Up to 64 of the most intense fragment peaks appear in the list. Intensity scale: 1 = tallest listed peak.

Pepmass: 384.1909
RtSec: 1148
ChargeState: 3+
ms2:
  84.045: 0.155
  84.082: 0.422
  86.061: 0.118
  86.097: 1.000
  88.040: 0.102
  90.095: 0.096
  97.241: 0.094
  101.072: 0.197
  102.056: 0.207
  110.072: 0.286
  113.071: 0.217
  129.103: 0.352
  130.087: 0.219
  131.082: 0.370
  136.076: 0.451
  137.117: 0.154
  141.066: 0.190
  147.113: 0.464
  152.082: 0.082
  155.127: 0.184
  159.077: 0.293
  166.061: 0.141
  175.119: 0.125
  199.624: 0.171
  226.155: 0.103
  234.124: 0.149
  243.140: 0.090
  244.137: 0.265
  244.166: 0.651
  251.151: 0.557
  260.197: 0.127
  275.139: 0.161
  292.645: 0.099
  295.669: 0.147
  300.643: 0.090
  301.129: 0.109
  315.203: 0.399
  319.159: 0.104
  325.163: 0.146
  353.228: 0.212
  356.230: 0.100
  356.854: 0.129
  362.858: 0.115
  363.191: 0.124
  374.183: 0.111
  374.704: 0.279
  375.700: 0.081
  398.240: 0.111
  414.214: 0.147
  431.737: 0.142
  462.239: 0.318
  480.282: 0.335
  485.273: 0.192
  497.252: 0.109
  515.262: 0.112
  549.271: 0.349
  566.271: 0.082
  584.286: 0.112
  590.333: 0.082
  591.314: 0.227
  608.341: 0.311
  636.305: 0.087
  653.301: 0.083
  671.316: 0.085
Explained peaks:
mz,ion
147.11,y1
244.17,y2
315.20,y3
462.24,y4
549.27,y5
275.14,y5(2+)
636.31,y6
251.15,b2
414.21,b3
515.26,b4
129.10,y1-H2O
130.09,y1-NH3
226.16,y2-H2O
398.24,y4-CH4SO
485.27,y5-CH4SO
243.14,y5-CH4SO(2+)
497.25,b4-H2O
584.29,b5-H2O
292.65,b5-H2O(2+)
671.32,b6-H2O
362.86,p-CH4SO(3+)
301.13,internal HY
84.08,immonium K-NH3
86.10,immonium L/I
110.07,immonium H
136.08,immonium Y
363.19,p-CH4SO(3+) M+1
Proposed sequence: LHYTSSM[Oxidation]APK (99%)
Modified residues: oxidation on M7
Elemental formula: C50H79N13O16S
Precursor error: +1.8 ppm
Bond coverage: 8 of 9
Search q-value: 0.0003
Observed mass: 1149.551 Da
Order not fixed by the main ion series: L1-H2

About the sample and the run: This one is from Drosophila melanogaster. Enzyme: trypsin. MS2 spectra: HCD, acquired on Q Exactive Plus.